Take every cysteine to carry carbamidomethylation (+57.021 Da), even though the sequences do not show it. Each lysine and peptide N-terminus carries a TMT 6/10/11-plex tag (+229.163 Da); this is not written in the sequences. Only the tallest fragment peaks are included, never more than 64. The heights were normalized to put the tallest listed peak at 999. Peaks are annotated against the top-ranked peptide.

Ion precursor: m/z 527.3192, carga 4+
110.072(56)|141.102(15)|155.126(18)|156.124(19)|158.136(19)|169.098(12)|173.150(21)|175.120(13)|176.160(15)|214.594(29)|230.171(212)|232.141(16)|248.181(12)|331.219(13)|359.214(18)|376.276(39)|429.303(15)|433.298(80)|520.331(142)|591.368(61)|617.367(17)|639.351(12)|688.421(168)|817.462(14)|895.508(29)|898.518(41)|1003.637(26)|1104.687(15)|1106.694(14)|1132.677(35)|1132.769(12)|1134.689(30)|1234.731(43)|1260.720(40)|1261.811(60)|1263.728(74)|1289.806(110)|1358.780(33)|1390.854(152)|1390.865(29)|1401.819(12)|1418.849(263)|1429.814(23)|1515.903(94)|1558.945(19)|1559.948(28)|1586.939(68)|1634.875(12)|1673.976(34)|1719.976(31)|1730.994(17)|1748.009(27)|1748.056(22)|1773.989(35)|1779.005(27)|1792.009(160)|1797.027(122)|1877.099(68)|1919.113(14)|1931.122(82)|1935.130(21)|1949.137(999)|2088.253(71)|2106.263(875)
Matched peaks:
cleaved tag 230.171
a1 331.219
b1 359.214
y1 376.276
y2 433.298
y3 520.331
y4 591.368
y5 688.421
y6 817.462
a5 1261.811
b5 1289.806
a6 1390.854
b6-NH3 1401.819
b6 1418.849
b7 1515.903
a8 1558.945
a8 isotope 1559.948
b8 1586.939
b9 1673.976
b10 1730.994
y10 1748.056
prec 2106.263
Leading candidate: EKSKEEPASGK
Conf.: 0.99
Other contenders: none
Theoretical neutral mass: 2105.2504 Da; Explained intensity: 51%; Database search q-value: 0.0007; Protein: Eukaryotic translation initiation factor 4E transporter (EIF4ENIF1, Q9NRA8); Observed mass: 2105.248 Da; Stretches of unproven order: K2-E5

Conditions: Taxonomy: Homo sapiens. Experimental condition: strain: iPSC line with NKX2-1 GFP and SFTPC tdTomato reporters; material: iPSC-derived alveolar epithelial type 2 cells; genotype: doxycycline-inducible KRAS G12D in AAVS1; extract: whole proteome; tmt mix: doxycycline vs vehicle. Peptides were produced with trypsin as the protease. What were the spectra measured on? Q Exactive HF-X. The software merged each recognised isotope cluster into one peak at charge 1.